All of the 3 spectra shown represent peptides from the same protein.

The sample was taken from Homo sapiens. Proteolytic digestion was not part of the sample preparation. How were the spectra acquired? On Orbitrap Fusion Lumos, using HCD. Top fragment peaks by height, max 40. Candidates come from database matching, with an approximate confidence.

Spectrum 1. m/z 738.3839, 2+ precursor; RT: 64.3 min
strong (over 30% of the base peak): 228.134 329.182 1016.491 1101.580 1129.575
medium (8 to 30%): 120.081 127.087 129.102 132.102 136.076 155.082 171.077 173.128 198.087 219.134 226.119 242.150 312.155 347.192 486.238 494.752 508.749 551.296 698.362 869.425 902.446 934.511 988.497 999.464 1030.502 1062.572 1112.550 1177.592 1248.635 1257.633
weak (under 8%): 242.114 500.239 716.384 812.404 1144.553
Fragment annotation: 132.10: y1+ | 219.13: y2+ | 347.19: y3+ | 934.51: y8+ | 1062.57: y9+ | 1177.59: y10+ | 1248.64: y11+ | 228.13: b2+ | 698.36: b6+ | 812.40: b7+ | 869.43: b8+ | 1016.49: b9+ | 508.75: b9++ | 1129.58: b10+ | 1257.63: b11+ | 329.18: y3-H2O+ | 999.46: b9-NH3+ | 500.24: b9-NH3++ | 1112.55: b10-NH3+ | 988.50: a9+ | 1101.58: a10+ | 242.15: internal IQ | 120.08: imm F
Candidate: LNADQRNGFIQSL
ID confidence: almost certain
Alternative assignments: none close

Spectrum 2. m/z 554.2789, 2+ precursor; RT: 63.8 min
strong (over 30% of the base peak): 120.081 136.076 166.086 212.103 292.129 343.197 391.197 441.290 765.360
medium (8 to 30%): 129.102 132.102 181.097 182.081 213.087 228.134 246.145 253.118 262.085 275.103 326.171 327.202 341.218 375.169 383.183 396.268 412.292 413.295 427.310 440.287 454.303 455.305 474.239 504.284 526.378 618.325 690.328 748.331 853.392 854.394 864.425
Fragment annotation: 132.10: y1+ | 246.15: y2+ | 343.20: y3+ | 292.13: b2+ | 391.20: b3+ | 504.28: b4+ | 618.33: b5+ | 765.36: b6+ | 228.13: y2-H2O+ | 326.17: y3-NH3+ | 275.10: b2-NH3+ | 748.33: b6-NH3+ | 212.10: internal PN | 262.09: internal NM[+15.9949] | 327.20: internal VLN | 341.22: internal QVL | 375.17: internal LNM[+15.9949] | 474.24: internal VLNM[+15.9949] | 136.08: imm Y
Candidate: YQVLNM[+15.9949]PNL
ID confidence: almost certain
Alternative assignments: none close

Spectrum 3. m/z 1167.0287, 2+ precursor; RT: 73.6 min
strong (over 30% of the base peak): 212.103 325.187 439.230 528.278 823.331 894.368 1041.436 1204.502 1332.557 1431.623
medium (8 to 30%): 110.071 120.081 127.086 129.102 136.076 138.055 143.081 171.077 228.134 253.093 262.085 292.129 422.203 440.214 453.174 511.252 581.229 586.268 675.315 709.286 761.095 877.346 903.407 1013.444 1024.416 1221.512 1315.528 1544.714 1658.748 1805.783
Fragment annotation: 528.28: y5+ | 675.32: y6+ | 253.09: b2+ | 453.17: b4+ | 581.23: b5+ | 709.29: b6+ | 823.33: b7+ | 894.37: b8+ | 1041.44: b9+ | 1204.50: b10+ | 1332.56: b11+ | 1431.62: b12+ | 1544.71: b13+ | 1658.75: b14+ | 1805.78: b15+ | 903.41: b15++ | 511.25: y5-NH3+ | 877.35: b8-NH3+ | 1024.42: b9-NH3+ | 1315.53: b11-NH3+ | 1013.44: a9+ | 212.10: internal PN | 228.13: internal QV | 262.09: internal NM[+15.9949] | 292.13: internal YQ | 325.19: internal PNL | 439.23: internal PNLN | 110.07: imm H | 120.08: imm F | 136.08: imm Y
Candidate: HDEAQQNAFYQVLNM[+15.9949]PNLNA
ID confidence: highly likely
Alternative assignments: none close

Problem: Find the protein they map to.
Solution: Immunoglobulin G-binding protein A (spa, P38507, Staphylococcus aureus).

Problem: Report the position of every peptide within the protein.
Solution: HDEAQQNAFYQVLNMPNLNA (39-58), YQVLNMPNL (48-56), LNADQRNGFIQSL (56-68).

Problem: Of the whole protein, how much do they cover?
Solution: Sequence coverage: 30/508 residues, 6%.